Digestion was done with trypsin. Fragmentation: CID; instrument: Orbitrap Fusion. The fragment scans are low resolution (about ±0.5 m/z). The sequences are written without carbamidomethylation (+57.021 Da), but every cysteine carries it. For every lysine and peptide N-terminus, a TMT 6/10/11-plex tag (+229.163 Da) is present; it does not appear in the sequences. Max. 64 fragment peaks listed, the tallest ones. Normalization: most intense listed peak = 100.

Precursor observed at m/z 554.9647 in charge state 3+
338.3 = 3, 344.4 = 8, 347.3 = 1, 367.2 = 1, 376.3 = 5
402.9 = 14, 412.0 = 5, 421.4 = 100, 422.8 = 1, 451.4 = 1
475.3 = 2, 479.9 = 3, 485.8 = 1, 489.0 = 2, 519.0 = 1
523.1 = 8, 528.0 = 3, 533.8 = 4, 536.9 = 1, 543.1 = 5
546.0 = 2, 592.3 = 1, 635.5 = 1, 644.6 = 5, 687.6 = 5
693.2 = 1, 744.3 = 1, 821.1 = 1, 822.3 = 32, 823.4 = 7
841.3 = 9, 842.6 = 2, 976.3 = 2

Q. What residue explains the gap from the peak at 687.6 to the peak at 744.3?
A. The residue matching the gap of 56.7 is glycine (G), residue mass 57.0.

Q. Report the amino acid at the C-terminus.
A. That is lysine (K).

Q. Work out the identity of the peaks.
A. 344.4 y4 2+, 376.3 y1, 402.9 b5-H2O 2+, 421.4 y6 2+, 489.0 b7 2+, 687.6 y4, 744.3 y5, 822.3 b5, 823.4 b5 isotope, 841.3 y6, 976.3 b7

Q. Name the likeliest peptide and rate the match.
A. {"SQM(+15.99)TEPGPDVK": "99%"}

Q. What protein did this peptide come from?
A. Protein IMPACT (IMPACT, Q9P2X3), residues 117 to 127.

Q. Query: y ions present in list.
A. y1, y4, y5 and y6.

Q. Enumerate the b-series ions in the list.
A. b5 and b7.

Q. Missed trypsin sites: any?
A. It has none.